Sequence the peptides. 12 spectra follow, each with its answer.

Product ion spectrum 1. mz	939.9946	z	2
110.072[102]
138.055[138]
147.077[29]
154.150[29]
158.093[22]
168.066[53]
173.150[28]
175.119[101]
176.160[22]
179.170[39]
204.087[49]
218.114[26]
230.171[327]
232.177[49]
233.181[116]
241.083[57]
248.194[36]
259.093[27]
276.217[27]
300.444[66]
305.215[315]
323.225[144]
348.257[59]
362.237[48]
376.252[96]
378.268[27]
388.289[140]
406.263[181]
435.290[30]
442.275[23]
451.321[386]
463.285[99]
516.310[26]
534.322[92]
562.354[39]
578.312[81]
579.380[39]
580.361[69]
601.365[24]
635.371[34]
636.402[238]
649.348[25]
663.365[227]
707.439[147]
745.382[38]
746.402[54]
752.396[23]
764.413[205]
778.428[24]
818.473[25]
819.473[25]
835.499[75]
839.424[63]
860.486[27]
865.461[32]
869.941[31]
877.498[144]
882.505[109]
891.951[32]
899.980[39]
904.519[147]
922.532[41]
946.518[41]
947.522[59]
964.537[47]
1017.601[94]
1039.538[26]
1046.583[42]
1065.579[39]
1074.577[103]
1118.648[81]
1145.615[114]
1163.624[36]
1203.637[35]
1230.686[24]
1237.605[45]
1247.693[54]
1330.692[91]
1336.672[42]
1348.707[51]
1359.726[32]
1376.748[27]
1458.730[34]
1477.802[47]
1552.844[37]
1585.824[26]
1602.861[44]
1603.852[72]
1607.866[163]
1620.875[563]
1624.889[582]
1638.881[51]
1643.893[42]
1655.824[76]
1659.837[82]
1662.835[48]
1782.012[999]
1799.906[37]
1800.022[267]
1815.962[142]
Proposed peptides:
* (tmtpro)-TQETLS(ph)QAGQK(tmtpro) (almost certain)
Elemental formula: C64[13C]14H134N17[15N]4O29P
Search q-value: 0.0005
Precursor neutral mass: 1877.975 Da
Labelled peaks: 305.215 = cleaved tag; 378.268 = a1; 406.263 = b1; 451.321 = y1; 516.310 = b2-H2O; 534.322 = b2; 562.354 = y2-NH3; 579.380 = y2; 635.371 = a3; 636.402 = y3; 663.365 = b3; 707.439 = y4; 746.402 = b4-H2O; 764.413 = b4; 818.473 = y5-NH3; 819.473 = y5-NH3 13C; 835.499 = y5; 877.498 = b5; 904.519 = y6-H3PO4; 946.518 = b6-H3PO4; 1017.601 = y7-H3PO4; 1074.577 = b7-H3PO4; 1118.648 = y8-H3PO4; 1145.615 = b8-H3PO4; 1247.693 = y9-H3PO4; 1330.692 = b10-H3PO4

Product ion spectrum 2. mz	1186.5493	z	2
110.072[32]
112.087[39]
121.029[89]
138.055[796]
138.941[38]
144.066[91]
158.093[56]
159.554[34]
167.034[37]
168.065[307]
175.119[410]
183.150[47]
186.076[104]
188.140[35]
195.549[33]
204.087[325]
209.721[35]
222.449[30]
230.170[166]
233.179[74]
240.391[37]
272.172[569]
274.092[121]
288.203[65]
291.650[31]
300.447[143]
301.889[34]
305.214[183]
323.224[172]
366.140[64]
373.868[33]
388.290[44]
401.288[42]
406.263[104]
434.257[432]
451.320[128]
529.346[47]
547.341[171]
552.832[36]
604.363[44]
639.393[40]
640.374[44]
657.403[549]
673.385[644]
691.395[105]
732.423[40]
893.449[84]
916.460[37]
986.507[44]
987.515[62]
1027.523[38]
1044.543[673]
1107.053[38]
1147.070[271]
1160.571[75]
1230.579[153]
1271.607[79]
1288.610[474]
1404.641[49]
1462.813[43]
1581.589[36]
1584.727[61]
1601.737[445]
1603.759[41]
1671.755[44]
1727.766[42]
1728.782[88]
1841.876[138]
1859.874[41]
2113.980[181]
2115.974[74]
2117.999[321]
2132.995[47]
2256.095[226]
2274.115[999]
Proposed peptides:
* (tmtpro)-ELGS(ph)PTDEDSGQDQQLLR (almost certain)
Elemental formula: C88[13C]7H156N25[15N]2O41P
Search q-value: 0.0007
Precursor neutral mass: 2371.084 Da
Labelled peaks: 112.087 = imm. R-NH3; 158.093 = y1-NH3; 175.119 = y1; 288.203 = y2; 305.214 = cleaved tag; 401.288 = y3; 406.263 = a1; 434.257 = b1; 529.346 = y4; 547.341 = b2; 604.363 = b3; 640.374 = y5-NH3; 657.403 = y5; 673.385 = b4-H3PO4; 986.507 = b7-H3PO4; 1027.523 = y9-NH3; 1044.543 = y9; 1230.579 = b9-H3PO4; 1288.610 = y11; 1584.727 = y14-NH3; 1601.737 = y14

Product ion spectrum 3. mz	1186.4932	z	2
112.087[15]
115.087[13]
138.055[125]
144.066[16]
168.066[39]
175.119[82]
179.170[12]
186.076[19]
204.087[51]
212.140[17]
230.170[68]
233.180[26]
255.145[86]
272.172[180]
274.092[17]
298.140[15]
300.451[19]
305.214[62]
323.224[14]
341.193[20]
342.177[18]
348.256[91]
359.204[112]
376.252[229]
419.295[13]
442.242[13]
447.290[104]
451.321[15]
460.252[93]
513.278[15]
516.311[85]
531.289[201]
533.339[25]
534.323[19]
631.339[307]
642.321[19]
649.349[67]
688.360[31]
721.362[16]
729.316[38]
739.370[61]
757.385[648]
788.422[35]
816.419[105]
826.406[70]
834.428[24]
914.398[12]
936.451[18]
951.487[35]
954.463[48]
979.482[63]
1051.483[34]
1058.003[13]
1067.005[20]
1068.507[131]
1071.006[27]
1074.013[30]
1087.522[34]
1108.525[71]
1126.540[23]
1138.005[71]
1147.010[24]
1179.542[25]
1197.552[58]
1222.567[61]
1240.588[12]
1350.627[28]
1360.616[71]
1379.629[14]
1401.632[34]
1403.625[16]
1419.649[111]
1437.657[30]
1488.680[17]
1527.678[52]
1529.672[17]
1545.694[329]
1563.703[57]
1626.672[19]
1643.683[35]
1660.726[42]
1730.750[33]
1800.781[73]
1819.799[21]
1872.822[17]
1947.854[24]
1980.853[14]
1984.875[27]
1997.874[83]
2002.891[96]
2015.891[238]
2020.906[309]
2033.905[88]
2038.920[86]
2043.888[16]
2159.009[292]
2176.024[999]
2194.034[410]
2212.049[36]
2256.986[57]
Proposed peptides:
* (tmtpro)-AAS(ph)DGQYENQS(ph)PEATSPR (almost certain)
Elemental formula: C85[13C]7H145N25[15N]2O42P2
Precursor neutral mass: 2370.972 Da
Labelled peaks: 112.087 = imm. R-NH3; 175.119 = y1; 255.145 = y2-NH3; 272.172 = y2; 298.140 = PEA internal; 305.214 = cleaved tag; 341.193 = y3-H2O; 342.177 = y3-NH3; 348.256 = a1; 359.204 = y3; 376.252 = b1; 419.295 = a2; 442.242 = y4-H2O; 447.290 = b2; 460.252 = y4; 513.278 = y5-H2O; 516.311 = b3-H3PO4; 531.289 = y5; 631.339 = b4-H3PO4; 642.321 = y6-H2O; 688.360 = b5-H3PO4; 729.316 = b4; 739.370 = y7-H2O; 757.385 = y7; 816.419 = b6-H3PO4; 826.406 = y8-H3PO4; 914.398 = b6; 954.463 = y9-H3PO4; 979.482 = b7-H3PO4; 1068.507 = y10-H3PO4; 1108.525 = b8-H3PO4; 1197.552 = y11-H3PO4; 1222.567 = b9-H3PO4; 1350.627 = b10-H3PO4; 1360.616 = y12-H3PO4; 1488.680 = y13-H3PO4; 1545.694 = y14-H3PO4; 1643.683 = y14; 1660.726 = y15-H3PO4

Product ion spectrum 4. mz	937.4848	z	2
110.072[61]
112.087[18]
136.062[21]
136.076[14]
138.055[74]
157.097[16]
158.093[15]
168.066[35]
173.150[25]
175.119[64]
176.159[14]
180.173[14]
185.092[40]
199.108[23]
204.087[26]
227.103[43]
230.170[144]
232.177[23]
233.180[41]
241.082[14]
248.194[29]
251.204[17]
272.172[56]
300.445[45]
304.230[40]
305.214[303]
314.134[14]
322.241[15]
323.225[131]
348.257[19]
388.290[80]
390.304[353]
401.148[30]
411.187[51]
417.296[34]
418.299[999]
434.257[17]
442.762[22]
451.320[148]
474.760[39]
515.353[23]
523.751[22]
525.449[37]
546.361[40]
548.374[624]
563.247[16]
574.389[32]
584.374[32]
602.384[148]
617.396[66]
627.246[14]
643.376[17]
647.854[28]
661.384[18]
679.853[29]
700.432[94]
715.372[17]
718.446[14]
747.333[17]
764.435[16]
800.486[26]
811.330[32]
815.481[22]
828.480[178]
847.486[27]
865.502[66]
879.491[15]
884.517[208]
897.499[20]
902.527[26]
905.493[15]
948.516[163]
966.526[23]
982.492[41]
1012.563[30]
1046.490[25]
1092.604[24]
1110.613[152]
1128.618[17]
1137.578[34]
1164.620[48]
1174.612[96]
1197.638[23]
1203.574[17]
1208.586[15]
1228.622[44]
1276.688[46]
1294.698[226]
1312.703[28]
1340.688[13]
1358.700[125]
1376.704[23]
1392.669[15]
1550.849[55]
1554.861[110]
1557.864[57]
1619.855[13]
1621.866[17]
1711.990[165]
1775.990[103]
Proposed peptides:
* (tmtpro)-LPSPEPSM(ox)S(ph)PK(tmtpro) (almost certain)
Elemental formula: C67[13C]14H135N14[15N]4O27PS
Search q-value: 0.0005
Precursor neutral mass: 1872.955 Da
Labelled peaks: 157.097 = PS-CO internal; 185.092 = PS internal; 199.108 = PE-CO internal; 227.103 = PE internal; 305.214 = cleaved tag; 314.134 = SPE internal; 390.304 = a1; 411.187 = PSPE internal; 418.299 = b1; 451.320 = y1; 474.760 = y6-H3PO4²⁺; 515.353 = b2; 523.751 = y6²⁺; 548.374 = y2; 574.389 = a3; 584.374 = b3-H2O; 602.384 = b3; 617.396 = y3-H3PO4; 679.853 = y10-H3PO4²⁺; 715.372 = y3; 764.435 = y4-H3PO4; 800.486 = a5; 828.480 = b5; 905.493 = prec-CH4SO²⁺; 948.516 = y6-H3PO4; 982.492 = y6-CH4SO; 1012.563 = b7; 1046.490 = y6; 1174.612 = y8-H3PO4; 1208.586 = y8-CH4SO; 1228.622 = b9-H3PO4; 1358.700 = y10-H3PO4; 1392.669 = y10-CH4SO

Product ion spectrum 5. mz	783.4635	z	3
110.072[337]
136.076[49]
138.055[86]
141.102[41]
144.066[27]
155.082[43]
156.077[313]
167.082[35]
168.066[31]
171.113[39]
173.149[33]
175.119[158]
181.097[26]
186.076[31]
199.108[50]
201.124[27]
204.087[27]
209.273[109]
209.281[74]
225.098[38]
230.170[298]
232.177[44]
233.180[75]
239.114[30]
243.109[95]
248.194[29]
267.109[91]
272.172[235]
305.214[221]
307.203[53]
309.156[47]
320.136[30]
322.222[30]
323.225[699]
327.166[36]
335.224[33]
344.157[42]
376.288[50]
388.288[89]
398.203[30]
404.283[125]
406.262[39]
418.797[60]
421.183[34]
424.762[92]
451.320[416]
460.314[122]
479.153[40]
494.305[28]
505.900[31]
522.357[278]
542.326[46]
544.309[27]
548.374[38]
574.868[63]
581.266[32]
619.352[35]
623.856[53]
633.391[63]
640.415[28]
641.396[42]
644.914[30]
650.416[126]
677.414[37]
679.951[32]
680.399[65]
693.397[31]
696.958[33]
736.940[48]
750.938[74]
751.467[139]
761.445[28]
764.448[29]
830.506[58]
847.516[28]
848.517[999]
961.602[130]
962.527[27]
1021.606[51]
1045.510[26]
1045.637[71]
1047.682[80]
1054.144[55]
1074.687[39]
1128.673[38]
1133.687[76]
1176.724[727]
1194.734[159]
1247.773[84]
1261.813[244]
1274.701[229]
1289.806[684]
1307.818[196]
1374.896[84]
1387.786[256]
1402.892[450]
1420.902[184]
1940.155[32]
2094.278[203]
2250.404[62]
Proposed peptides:
* (tmtpro)-VK(tmtpro)T(ph)QEIIPTQAK(tmtpro) (almost certain)
Elemental formula: C84[13C]21H182N19[15N]6O31P
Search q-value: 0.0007
Precursor neutral mass: 2347.369 Da
Labelled peaks: 171.113 = PT-CO internal; 181.097 = PT-H2O internal; 199.108 = PT internal; 305.214 = cleaved tag; 309.156 = PTQ-H2O internal; 327.166 = PTQ internal; 376.288 = a1; 398.203 = PTQA internal; 404.283 = b1; 418.797 = b2²⁺; 424.762 = y5²⁺; 451.320 = y1; 460.314 = b3-H3PO4²⁺; 522.357 = y2; 633.391 = y3-NH3; 650.416 = y3; 750.938 = b7²⁺; 751.467 = y4; 830.506 = y5-H2O; 848.517 = y5; 961.602 = y6; 1047.682 = b4-H3PO4; 1074.687 = y7; 1176.724 = b5-H3PO4; 1274.701 = b5; 1289.806 = b6-H3PO4; 1387.786 = b6; 1402.892 = b7-H3PO4

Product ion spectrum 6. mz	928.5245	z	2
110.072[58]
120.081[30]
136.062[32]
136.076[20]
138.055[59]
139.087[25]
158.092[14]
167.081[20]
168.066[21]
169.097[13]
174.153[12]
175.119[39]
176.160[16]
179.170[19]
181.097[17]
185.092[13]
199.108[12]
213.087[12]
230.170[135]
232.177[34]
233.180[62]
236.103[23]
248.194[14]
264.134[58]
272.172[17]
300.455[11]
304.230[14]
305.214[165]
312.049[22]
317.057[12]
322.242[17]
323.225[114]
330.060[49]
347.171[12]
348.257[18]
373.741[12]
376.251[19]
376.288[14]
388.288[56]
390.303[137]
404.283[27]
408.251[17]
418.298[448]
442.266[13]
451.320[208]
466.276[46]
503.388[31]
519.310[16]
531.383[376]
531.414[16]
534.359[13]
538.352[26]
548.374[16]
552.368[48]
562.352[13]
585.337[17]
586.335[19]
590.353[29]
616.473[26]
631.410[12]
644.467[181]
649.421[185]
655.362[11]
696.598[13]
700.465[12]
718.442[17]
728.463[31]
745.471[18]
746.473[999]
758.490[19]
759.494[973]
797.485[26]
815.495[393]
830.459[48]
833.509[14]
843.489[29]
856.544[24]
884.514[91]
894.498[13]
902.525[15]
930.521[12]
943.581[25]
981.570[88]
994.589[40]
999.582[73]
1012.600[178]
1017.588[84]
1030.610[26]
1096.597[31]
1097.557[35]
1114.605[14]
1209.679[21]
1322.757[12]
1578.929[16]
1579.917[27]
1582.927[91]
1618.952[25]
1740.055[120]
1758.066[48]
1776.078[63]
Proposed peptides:
* (tmtpro)-LLLDPSS(ph)PPTK(tmtpro) (almost certain)
Elemental formula: C69[13C]14H141N14[15N]4O26P
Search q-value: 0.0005
Precursor neutral mass: 1855.034 Da
Labelled peaks: 167.081 = PS-H2O internal; 181.097 = PT-H2O internal; 185.092 = PS internal; 199.108 = PT internal; 213.087 = DP internal; 305.214 = cleaved tag; 390.303 = a1; 408.251 = y5-H3PO4²⁺; 418.298 = b1; 451.320 = y1; 503.388 = a2; 531.383 = b2; 534.359 = y2-H2O; 552.368 = y2; 616.473 = a3; 631.410 = y3-H2O; 644.467 = b3; 649.421 = y3; 728.463 = y4-H2O; 746.473 = y4; 759.494 = b4; 815.495 = y5-H3PO4; 856.544 = b5; 902.525 = y6-H3PO4; 943.581 = b6; 999.582 = y7-H3PO4; 1012.600 = b7-H3PO4; 1097.557 = y7; 1114.605 = y8-H3PO4

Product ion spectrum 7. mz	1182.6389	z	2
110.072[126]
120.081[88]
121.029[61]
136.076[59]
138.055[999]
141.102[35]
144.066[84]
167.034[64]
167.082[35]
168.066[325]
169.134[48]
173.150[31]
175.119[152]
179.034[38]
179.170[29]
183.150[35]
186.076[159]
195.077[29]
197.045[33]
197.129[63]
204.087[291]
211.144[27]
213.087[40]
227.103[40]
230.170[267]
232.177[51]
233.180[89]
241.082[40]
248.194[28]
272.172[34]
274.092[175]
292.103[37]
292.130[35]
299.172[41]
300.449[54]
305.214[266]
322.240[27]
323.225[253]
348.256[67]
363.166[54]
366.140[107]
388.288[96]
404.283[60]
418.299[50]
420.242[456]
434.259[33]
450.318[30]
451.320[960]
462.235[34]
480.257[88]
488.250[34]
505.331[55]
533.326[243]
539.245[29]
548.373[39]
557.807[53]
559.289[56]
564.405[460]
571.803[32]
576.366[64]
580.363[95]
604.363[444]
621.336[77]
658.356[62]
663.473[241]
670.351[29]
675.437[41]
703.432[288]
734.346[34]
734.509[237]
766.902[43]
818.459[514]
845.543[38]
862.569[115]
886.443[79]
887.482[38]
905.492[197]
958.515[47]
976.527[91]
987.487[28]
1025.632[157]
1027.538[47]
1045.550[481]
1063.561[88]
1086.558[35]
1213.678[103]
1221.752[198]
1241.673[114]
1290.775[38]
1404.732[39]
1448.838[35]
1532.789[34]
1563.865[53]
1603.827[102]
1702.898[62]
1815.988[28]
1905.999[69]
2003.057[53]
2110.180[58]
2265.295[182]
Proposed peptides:
* (tmtpro)-DLAVDSAS(ph)PVYQAVIK(tmtpro) (almost certain)
Elemental formula: C91[13C]14H173N20[15N]4O34P
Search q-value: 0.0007
Precursor neutral mass: 2363.263 Da
Labelled peaks: 136.076 = imm. Y; 169.134 = PV-CO internal; 197.129 = PV internal; 292.130 = YQ internal; 299.172 = QAV internal; 305.214 = cleaved tag; 363.166 = YQA internal; 420.242 = b1; 451.320 = y1; 462.235 = VYQA internal; 488.250 = PVYQ internal; 505.331 = a2; 533.326 = b2; 559.289 = PVYQA internal; 564.405 = y2; 576.366 = a3; 604.363 = b3; 658.356 = PVYQAV internal; 663.473 = y3; 675.437 = a4; 703.432 = b4; 734.509 = y4; 818.459 = b5; 845.543 = y5-NH3; 862.569 = y5; 887.482 = b6-H2O; 905.492 = b6; 958.515 = b7-H2O; 976.527 = b7; 1025.632 = y6; 1045.550 = b8-H3PO4; 1221.752 = y8; 1241.673 = b10-H3PO4; 1290.775 = y9-H3PO4; 1404.732 = b11-H3PO4; 1448.838 = y11-H3PO4; 1532.789 = b12-H3PO4; 1563.865 = y12-H3PO4; 1603.827 = b13-H3PO4; 1702.898 = b14-H3PO4; 1815.988 = b15-H3PO4

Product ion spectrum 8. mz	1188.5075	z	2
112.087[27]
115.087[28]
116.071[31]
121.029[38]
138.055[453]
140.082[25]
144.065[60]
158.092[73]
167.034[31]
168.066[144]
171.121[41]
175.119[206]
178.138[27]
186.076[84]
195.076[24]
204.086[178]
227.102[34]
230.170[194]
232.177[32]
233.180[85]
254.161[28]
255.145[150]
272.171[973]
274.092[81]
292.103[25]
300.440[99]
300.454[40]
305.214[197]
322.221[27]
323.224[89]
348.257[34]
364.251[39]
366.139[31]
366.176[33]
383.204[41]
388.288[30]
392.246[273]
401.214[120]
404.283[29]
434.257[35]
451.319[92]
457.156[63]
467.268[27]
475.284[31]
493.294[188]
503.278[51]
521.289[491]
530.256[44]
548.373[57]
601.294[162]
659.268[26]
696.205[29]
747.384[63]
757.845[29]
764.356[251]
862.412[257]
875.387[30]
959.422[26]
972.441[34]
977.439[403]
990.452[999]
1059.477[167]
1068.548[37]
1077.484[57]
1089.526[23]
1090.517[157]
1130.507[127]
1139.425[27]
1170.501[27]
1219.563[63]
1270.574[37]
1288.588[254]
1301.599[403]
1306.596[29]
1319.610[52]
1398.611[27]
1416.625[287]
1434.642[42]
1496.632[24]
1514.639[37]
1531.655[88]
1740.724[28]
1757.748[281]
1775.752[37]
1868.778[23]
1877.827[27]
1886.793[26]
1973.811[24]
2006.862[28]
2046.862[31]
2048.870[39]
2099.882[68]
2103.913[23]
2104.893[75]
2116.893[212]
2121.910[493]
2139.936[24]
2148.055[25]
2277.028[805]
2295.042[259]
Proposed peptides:
* (tmtpro)-SEPEDDIES(ph)PEYAEEPR (almost certain)
Elemental formula: C91[13C]7H148N21[15N]2O43P
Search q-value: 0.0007
Precursor neutral mass: 2375.000 Da
Labelled peaks: 112.087 = imm. R-NH3; 158.092 = y1-NH3; 175.119 = y1; 227.102 = EP internal; 254.161 = y2-H2O; 255.145 = y2-NH3; 272.171 = y2; 305.214 = cleaved tag; 364.251 = a1; 383.204 = y3-H2O; 392.246 = b1; 401.214 = y3; 457.156 = PEDD internal; 493.294 = a2; 503.278 = b2-H2O; 521.289 = b2; 530.256 = y4; 601.294 = y5; 747.384 = b4; 764.356 = y6; 862.412 = b5; 875.387 = y7-H2O; 959.422 = b6-H2O; 972.441 = y8-H2O; 977.439 = b6; 990.452 = y8; 1059.477 = y9-H3PO4; 1090.517 = b7; 1219.563 = b8; 1288.588 = b9-H3PO4; 1301.599 = y11-H3PO4; 1416.625 = y12-H3PO4; 1531.655 = y13-H3PO4; 1757.748 = y15-H3PO4; 1877.827 = b14-H3PO4; 1886.793 = y16-H3PO4; 2006.862 = b15-H3PO4; 2103.913 = b16-H3PO4

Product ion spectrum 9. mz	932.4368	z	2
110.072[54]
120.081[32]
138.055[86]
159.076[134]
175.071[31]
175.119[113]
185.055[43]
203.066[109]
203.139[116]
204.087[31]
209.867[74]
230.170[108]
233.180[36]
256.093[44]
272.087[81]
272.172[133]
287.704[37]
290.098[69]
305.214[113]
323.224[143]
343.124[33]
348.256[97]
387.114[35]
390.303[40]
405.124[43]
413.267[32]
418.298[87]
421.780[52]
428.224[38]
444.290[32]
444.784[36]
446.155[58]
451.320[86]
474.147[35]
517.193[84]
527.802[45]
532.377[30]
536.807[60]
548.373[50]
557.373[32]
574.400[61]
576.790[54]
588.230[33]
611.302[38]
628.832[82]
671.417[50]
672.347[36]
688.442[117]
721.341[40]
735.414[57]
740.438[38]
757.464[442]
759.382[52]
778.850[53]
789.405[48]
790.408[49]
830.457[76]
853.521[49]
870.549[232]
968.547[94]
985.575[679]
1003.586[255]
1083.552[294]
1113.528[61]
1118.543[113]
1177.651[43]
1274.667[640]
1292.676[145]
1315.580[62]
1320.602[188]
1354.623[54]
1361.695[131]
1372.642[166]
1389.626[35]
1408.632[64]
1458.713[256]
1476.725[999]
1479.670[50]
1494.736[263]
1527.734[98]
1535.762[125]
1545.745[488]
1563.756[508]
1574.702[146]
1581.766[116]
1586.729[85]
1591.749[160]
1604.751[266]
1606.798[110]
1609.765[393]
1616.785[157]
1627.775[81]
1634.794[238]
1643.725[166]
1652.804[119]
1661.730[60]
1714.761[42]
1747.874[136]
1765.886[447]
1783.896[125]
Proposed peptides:
* (tmtpro)-LRNS(ph)LDSSDSDSAL (almost certain)
Elemental formula: C66[13C]7H124N19[15N]2O33P
Precursor neutral mass: 1862.859 Da
Labelled peaks: 159.076 = SA internal; 175.071 = SS internal; 185.055 = DS-H2O internal; 203.066 = DS internal; 203.139 = y2; 272.087 = DSS-H2O internal; 290.098 = DSS internal; 305.214 = cleaved tag; 390.303 = a1; 405.124 = DSSD internal; 418.298 = b1; 536.807 = b7-H3PO4²⁺; 557.373 = b2-NH3; 574.400 = b2; 576.790 = b7-H2O²⁺; 671.417 = b3-NH3; 688.442 = b3; 721.341 = b10-H2O²⁺; 757.464 = b4-H3PO4; 778.850 = b11-H2O²⁺; 870.549 = b5-H3PO4; 985.575 = b6-H3PO4; 1083.552 = b6; 1274.667 = b9-H3PO4; 1354.623 = b9-H2O; 1361.695 = b10-H3PO4; 1372.642 = b9; 1476.725 = b11-H3PO4; 1563.756 = b12-H3PO4; 1574.702 = b11; 1634.794 = b13-H3PO4; 1643.725 = b12-H2O; 1661.730 = b12; 1714.761 = b13-H2O

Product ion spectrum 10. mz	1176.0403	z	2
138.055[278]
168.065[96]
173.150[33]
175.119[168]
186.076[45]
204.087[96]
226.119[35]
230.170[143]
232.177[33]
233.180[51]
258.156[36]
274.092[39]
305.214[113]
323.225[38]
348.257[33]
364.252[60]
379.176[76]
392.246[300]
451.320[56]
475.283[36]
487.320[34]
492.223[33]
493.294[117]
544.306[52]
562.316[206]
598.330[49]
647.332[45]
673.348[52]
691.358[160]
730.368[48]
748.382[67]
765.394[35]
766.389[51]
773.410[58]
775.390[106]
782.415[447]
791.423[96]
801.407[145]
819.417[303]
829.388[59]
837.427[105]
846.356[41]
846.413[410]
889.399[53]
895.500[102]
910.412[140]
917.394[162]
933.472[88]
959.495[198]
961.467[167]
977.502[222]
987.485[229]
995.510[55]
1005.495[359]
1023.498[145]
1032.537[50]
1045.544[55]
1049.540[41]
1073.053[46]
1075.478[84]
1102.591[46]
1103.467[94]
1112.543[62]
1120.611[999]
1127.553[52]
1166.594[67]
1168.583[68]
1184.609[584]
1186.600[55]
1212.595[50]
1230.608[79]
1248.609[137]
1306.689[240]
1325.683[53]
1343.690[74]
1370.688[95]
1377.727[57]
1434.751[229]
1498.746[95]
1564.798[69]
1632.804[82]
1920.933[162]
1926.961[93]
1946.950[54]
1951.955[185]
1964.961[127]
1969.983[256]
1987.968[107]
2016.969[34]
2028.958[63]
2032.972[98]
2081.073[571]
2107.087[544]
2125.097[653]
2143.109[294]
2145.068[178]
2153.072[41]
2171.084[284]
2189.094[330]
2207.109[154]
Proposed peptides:
* (tmtpro)-STS(ph)EGAWPQLPSGLSM(ox)M(ox)R (almost certain)
Elemental formula: C90[13C]7H157N24[15N]2O35PS2
Precursor neutral mass: 2350.066 Da
Labelled peaks: 175.119 = y1; 258.156 = y2-CH4SO; 305.214 = cleaved tag; 364.252 = a1; 392.246 = b1; 475.283 = b2-H2O; 492.223 = y4-CH4SO; 493.294 = b2; 562.316 = b3-H3PO4; 691.358 = b4-H3PO4; 748.382 = b5-H3PO4; 819.417 = b6-H3PO4; 846.356 = b5; 846.413 = y8-CH4SO; 889.399 = a6; 910.412 = y8; 917.394 = b6; 959.495 = y9-CH4SO; 1005.495 = b7-H3PO4; 1023.498 = y9; 1075.478 = a7; 1103.467 = b7; 1184.609 = y11-CH4SO; 1230.608 = b9-H3PO4; 1248.609 = y11; 1343.690 = b10-H3PO4; 1370.688 = y12-CH4SO; 1498.746 = y14-CH4SO

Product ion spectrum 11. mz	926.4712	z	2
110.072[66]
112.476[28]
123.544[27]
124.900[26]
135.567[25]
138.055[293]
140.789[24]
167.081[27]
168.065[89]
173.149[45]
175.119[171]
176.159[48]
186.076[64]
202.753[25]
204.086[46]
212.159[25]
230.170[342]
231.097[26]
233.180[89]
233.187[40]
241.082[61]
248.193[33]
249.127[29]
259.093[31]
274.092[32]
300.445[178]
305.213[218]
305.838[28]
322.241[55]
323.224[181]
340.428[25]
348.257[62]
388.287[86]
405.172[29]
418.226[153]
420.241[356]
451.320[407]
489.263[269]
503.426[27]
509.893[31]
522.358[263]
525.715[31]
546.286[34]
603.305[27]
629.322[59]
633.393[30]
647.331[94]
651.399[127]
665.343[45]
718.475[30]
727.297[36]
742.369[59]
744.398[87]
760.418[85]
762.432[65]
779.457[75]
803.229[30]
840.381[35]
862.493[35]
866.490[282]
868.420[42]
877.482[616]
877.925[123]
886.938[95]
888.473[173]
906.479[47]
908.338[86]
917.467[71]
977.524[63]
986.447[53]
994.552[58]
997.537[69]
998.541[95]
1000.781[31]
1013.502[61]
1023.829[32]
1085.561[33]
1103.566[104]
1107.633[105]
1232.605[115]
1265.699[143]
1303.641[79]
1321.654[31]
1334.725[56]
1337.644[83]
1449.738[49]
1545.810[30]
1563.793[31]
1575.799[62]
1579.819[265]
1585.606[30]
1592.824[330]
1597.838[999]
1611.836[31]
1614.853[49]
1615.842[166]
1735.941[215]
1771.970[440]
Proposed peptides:
* (tmtpro)-DS(ph)GTLQSQEAK(tmtpro) (almost certain)
Elemental formula: C62[13C]14H129N16[15N]4O30P
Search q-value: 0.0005
Precursor neutral mass: 1850.928 Da
Labelled peaks: 305.213 = cleaved tag; 420.241 = b1; 451.320 = y1; 489.263 = b2-H3PO4; 522.358 = y2; 546.286 = b3-H3PO4; 633.393 = y3-H2O; 647.331 = b4-H3PO4; 651.399 = y3; 727.297 = b4-H2O; 760.418 = b5-H3PO4; 762.432 = y4-NH3; 779.457 = y4; 840.381 = b5-H2O; 866.490 = y5; 877.482 = prec-H3PO4²⁺; 888.473 = b6-H3PO4; 917.467 = prec-H2O²⁺; 977.524 = y6-NH3; 986.447 = b6; 994.552 = y6; 1103.566 = b8-H3PO4; 1107.633 = y7; 1232.605 = b9-H3PO4; 1265.699 = y9; 1303.641 = b10-H3PO4; 1334.725 = y10-H3PO4

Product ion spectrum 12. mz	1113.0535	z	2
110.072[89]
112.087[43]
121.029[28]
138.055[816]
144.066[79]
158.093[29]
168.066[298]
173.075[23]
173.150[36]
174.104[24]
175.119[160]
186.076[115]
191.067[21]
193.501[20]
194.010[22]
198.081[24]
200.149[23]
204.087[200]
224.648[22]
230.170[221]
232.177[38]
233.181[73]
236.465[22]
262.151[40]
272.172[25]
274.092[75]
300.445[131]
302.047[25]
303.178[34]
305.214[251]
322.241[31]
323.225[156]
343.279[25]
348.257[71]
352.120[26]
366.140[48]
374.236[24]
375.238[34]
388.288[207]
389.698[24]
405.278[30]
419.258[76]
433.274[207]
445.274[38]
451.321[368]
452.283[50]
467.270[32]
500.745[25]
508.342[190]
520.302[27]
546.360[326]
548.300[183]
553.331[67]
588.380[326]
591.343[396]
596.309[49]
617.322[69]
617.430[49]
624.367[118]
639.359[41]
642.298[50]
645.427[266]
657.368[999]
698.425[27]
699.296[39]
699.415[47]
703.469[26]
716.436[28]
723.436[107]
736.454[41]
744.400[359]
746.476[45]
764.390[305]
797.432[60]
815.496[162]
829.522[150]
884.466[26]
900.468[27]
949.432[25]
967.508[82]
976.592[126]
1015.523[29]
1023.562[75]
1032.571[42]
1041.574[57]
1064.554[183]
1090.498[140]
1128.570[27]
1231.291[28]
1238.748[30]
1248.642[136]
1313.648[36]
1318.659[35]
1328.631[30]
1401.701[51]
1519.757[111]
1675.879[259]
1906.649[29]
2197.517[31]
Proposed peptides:
* (tmtpro)-QLVTS(ph)PSPM(ox)SSSDGK(tmtpro) (highly likely)
* (tmtpro)-QLVTSPS(ph)PM(ox)SSSDGK(tmtpro) (less likely)
Elemental formula: C78[13C]14H156N19[15N]4O35PS
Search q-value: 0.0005
Precursor neutral mass: 2224.092 Da
Labelled peaks, taking the likeliest candidate: 305.214 = cleaved tag; 405.278 = a1; 433.274 = b1; 451.321 = y1; 508.342 = y2; 546.360 = b2; 617.430 = a3; 645.427 = b3; 746.476 = b4; 797.432 = y5; 815.496 = b5-H3PO4; 884.466 = y6; 967.508 = y7-CH4SO; 1064.554 = y8-CH4SO; 1248.642 = y10-CH4SO

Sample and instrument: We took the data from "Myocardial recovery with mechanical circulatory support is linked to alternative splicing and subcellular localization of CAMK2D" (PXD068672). Organism: Homo sapiens. The study looks for molecular signatures of myocardial recovery after left ventricular assist device (LVAD) support in heart failure. Paired pre- and post-LVAD left ventricular samples from responders and non-responders, plus non-failing control hearts, were profiled by TMTpro quantitative proteomics and phosphoproteomics. The enzyme used for digestion was trypsin. The experiment used Q Exactive HF-X as its mass spectrometer. Fragment m/z values are singly charged equivalents where a charge could be assigned, and as recorded otherwise.